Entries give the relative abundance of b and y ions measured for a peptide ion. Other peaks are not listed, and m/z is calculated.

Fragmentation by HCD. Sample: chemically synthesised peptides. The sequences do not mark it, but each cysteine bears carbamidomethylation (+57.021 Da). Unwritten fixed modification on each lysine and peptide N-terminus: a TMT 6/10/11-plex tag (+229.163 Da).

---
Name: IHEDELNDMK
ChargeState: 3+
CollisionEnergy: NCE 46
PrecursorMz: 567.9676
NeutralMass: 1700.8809
moz: [240.66, 305.18, 343.25, 362.70, 376.28, 427.22, 480.31, 507.32, 609.36, 622.34, 724.38, 736.39, 853.43]
relInt: [55, 30, 88, 100, 69, 11, 65, 45, 7, 15, 45, 10, 10]
label: ["b2++", "b3++", "b1+", "b4++", "y1+", "b5++", "b2+", "y2+", "b3+", "y3+", "b4+", "y4+", "b5+"]

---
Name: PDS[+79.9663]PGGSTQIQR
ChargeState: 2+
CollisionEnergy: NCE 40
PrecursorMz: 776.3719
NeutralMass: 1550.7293
moz: [175.12, 303.18, 416.26, 442.25, 544.32, 609.25, 645.37, 732.40, 789.42, 820.34, 846.44, 943.50]
relInt: [65, 9, 7, 100, 6, 4, 3, 8, 6, 5, 5, 84]
label: ["y1+", "y2+", "y3+", "b2+", "y4+", "b3+", "y5+", "y6+", "y7+", "b6+", "y8+", "y9+"]

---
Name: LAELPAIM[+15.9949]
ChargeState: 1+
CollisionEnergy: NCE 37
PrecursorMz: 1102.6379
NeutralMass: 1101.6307
moz: [166.05, 279.14, 343.25, 414.29, 447.23, 543.33, 656.42, 753.47, 824.51]
relInt: [5, 7, 22, 25, 6, 100, 30, 5, 6]
label: ["y1+", "y2+", "b1+", "b2+", "y4+", "b3+", "b4+", "b5+", "b6+"]

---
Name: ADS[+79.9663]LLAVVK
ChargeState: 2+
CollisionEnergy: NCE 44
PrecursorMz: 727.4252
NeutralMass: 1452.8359
moz: [301.21, 376.28, 416.23, 475.34, 574.41, 583.23, 645.45, 758.53, 809.40, 880.44]
relInt: [41, 100, 97, 63, 30, 2, 31, 13, 4, 4]
label: ["b1+", "y1+", "b2+", "y2+", "y3+", "b3+", "y4+", "y5+", "b5+", "b6+"]

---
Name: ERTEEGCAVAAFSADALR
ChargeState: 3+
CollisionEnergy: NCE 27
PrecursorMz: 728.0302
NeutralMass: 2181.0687
moz: [175.12, 359.24, 373.21, 390.21, 437.73, 466.24, 474.27, 545.30, 546.25, 581.77, 631.31, 632.34, 666.82, 702.34, 775.88, 779.40, 819.39, 850.44, 854.91, 912.43, 921.48, 947.94, 1004.49, 1020.55, 1162.54, 1261.60, 1308.64]
relInt: [19, 49, 6, 5, 18, 6, 5, 11, 18, 54, 100, 39, 99, 86, 25, 38, 11, 34, 4, 50, 50, 14, 5, 11, 4, 4, 4]
label: ["y1+", "y3+", "b4++", "y7++", "b5++", "b6++", "y4+", "y5+", "b7++", "b8++", "b9++", "y6+", "b10++", "b11++", "b12++", "y7+", "b13++", "y8+", "b14++", "b15++", "y9+", "b16++", "b17++", "y10+", "b8+", "b9+", "y13+"]

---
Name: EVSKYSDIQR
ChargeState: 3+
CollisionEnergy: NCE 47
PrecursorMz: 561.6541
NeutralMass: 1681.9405
moz: [175.12, 303.18, 359.21, 416.26, 451.79, 458.28, 531.29, 545.31, 576.84, 613.34, 618.32, 634.35, 662.87, 781.38]
relInt: [100, 9, 54, 90, 33, 23, 5, 12, 11, 5, 10, 91, 6, 10]
label: ["y1+", "y2+", "b1+", "y3+", "b4++", "b2+", "y4+", "b3+", "b6++", "y8++", "y5+", "b7++", "y9++", "y6+"]

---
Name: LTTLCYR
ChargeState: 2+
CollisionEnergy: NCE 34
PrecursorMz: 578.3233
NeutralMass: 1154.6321
moz: [175.12, 338.18, 343.25, 444.30, 498.21, 545.35, 611.30, 658.43, 712.34, 813.39, 818.46, 981.53]
relInt: [100, 24, 73, 27, 10, 75, 12, 93, 26, 76, 75, 18]
label: ["y1+", "y2+", "b1+", "b2+", "y3+", "b3+", "y4+", "b4+", "y5+", "y6+", "b5+", "b6+"]

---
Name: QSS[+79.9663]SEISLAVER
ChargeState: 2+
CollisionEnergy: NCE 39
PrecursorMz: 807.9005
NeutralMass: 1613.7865
moz: [175.12, 304.16, 358.23, 403.23, 445.26, 474.27, 587.35, 674.38, 787.47, 828.33, 1003.54]
relInt: [100, 15, 89, 12, 18, 16, 7, 18, 22, 12, 16]
label: ["y1+", "y2+", "b1+", "y3+", "b2+", "y4+", "y5+", "y6+", "y7+", "b5+", "y9+"]

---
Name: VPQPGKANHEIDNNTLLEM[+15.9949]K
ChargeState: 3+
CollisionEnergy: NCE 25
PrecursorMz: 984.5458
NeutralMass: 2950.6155
moz: [329.24, 376.28, 523.31, 554.35, 625.88, 652.35, 694.41, 758.94, 765.44, 815.48, 851.44, 872.99, 930.01, 987.03, 1037.56, 1094.10, 1150.64, 1151.12, 1199.64, 1207.66, 1215.16, 1312.20, 1322.68, 1435.77]
relInt: [100, 5, 11, 16, 5, 5, 11, 26, 5, 16, 5, 58, 11, 16, 11, 16, 11, 11, 16, 32, 16, 100, 5, 5]
label: ["b1+", "y1+", "y2+", "b3+", "b8++", "y3+", "b9++", "b10++", "y4+", "b11++", "y12++", "b12++", "b13++", "b14++", "b15++", "b16++", "b17++", "y16++", "y17++", "y8+", "b18++", "y19++", "y9+", "y10+"]

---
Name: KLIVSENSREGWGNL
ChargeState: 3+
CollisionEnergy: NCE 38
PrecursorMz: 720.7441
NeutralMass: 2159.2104
moz: [132.10, 246.14, 294.22, 350.76, 407.30, 456.84, 500.35, 564.87, 587.43, 621.89, 665.41, 700.51, 743.46, 813.60, 831.41, 836.49, 912.66, 918.44, 929.53, 958.04, 1015.07, 1032.49, 1161.53, 1248.56, 1347.63, 1460.71]
relInt: [9, 6, 45, 100, 96, 37, 17, 22, 25, 18, 9, 5, 3, 7, 3, 6, 7, 5, 5, 8, 4, 12, 6, 23, 18, 4]
label: ["y1+", "y2+", "b1++", "b2++", "b3++", "b4++", "b5++", "b6++", "b1+", "b7++", "b8++", "b2+", "b9++", "b3+", "y7+", "b11++", "b4+", "y8+", "b12++", "b13++", "b14++", "y9+", "y10+", "y11+", "y12+", "y13+"]

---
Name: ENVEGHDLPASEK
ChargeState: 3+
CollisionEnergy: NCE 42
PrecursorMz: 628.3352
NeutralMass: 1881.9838
moz: [359.21, 376.28, 380.72, 448.23, 473.26, 505.32, 505.74, 572.32, 592.35, 663.39, 701.37, 758.39, 760.44, 873.52, 1010.47]
relInt: [15, 33, 3, 13, 48, 16, 45, 39, 46, 34, 56, 100, 68, 4, 9]
label: ["b1+", "y1+", "y5++", "b6++", "b2+", "y2+", "b7++", "b3+", "y3+", "y4+", "b4+", "b5+", "y5+", "y6+", "b7+"]